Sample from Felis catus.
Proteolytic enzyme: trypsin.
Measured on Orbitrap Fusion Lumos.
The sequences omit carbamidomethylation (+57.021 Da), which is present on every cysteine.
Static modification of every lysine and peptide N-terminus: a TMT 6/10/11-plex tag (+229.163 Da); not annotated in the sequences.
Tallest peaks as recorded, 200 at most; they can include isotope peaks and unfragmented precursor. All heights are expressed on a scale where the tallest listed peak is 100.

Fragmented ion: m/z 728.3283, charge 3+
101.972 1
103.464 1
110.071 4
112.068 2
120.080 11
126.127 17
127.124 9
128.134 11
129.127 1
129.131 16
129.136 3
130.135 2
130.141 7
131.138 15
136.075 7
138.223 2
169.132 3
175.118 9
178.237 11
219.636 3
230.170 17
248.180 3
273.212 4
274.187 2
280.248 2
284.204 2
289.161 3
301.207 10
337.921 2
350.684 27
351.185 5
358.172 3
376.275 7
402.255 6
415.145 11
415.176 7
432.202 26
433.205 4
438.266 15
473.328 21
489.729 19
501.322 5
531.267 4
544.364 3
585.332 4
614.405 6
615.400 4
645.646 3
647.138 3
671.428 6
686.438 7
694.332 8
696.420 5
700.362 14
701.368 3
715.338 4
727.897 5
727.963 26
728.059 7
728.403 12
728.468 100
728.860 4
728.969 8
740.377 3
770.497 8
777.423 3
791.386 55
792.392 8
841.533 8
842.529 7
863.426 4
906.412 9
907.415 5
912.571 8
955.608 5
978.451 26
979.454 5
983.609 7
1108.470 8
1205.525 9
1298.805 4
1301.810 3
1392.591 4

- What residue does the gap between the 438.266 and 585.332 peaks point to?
  The two peaks differ by 147.066; this matches phenylalanine (F), residue mass 147.068.

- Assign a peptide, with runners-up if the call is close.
  AHFDYDPSDDPYVPCR - 99%

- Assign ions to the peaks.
  791.386 = y6, 350.684 = b4(2+), 432.202 = y3, 978.451 = b6, 489.729 = b6(2+), 126.127 = reporter ion, 230.170 = whole tag, 129.131 = reporter ion, 131.138 = reporter ion, 438.266 = b2, 700.362 = b4, 415.145 = internal-DPSD, 128.134 = reporter ion, 120.080 = immonium F, 301.207 = b1, 906.412 = y7, 1205.525 = y10, 127.124 = reporter ion, 175.118 = y1, 1108.470 = y9, 792.392 = y6 isotope, 694.332 = y5, 415.176 = y3-NH3, 136.075 = immonium Y, 130.141 = reporter ion, 979.454 = b6 isotope, 907.415 = y7 isotope, 351.185 = b4(2+) isotope, 863.426 = b5, 110.071 = immonium H, 433.205 = y3 isotope, 1392.591 = b10, 273.212 = a1, 585.332 = b3, 531.267 = y4, 701.368 = b4 isotope, 219.636 = b2(2+), 129.136 = reporter ion, 130.135 = reporter ion, 129.127 = reporter ion

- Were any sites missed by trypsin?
  No missed sites.